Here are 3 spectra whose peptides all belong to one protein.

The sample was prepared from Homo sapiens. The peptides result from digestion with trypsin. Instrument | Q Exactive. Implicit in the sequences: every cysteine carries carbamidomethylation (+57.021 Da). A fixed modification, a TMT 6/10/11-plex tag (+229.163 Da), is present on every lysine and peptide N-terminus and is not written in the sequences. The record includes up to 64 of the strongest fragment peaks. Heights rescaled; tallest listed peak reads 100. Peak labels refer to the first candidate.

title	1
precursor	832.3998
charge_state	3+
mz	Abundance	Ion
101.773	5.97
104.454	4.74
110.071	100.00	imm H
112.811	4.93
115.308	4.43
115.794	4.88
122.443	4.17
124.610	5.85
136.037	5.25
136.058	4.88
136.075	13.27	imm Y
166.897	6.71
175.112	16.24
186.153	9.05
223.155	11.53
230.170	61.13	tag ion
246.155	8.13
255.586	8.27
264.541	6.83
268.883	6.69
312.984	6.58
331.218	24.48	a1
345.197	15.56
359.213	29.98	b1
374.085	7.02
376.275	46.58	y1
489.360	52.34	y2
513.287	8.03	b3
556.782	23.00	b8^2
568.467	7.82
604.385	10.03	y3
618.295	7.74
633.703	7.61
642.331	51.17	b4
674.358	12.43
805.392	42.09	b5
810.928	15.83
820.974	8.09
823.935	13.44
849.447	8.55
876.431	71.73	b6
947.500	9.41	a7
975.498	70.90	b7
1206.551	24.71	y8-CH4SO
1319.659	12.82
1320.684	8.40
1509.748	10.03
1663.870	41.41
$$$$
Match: EPGEYAVHIM(ox)CDDEDIK [99%]

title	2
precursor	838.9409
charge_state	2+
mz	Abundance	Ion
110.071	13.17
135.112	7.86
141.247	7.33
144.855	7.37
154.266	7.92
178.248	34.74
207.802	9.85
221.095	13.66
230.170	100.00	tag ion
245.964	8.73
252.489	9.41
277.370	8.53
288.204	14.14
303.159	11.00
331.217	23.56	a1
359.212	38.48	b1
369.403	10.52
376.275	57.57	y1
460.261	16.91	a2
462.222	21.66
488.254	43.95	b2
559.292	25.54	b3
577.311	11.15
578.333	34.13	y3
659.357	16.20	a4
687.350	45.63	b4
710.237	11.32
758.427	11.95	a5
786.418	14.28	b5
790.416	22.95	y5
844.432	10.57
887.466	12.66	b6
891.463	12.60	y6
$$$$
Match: EEAQVTPDSDK [99%]

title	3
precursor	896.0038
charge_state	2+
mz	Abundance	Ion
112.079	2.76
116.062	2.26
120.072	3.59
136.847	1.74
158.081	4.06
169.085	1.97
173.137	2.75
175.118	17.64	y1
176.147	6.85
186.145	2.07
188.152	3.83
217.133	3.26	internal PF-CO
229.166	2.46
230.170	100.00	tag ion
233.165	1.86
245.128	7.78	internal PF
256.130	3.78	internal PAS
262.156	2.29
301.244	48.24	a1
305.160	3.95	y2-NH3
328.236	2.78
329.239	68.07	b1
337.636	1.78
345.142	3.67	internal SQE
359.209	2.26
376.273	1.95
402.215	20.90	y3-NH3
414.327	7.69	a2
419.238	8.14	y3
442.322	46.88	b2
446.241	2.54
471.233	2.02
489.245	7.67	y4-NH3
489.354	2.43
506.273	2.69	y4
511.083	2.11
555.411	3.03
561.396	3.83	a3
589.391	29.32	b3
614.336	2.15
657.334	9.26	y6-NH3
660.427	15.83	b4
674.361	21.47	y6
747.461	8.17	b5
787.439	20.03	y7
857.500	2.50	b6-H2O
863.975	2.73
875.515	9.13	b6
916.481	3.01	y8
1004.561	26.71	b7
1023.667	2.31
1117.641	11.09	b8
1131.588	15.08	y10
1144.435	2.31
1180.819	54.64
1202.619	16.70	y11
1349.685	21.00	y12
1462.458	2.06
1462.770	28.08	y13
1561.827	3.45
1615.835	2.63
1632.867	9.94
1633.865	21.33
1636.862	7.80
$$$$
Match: VLFASQEIPASPFR [99%]

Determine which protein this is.
Filamin-B (FLNB, O75369).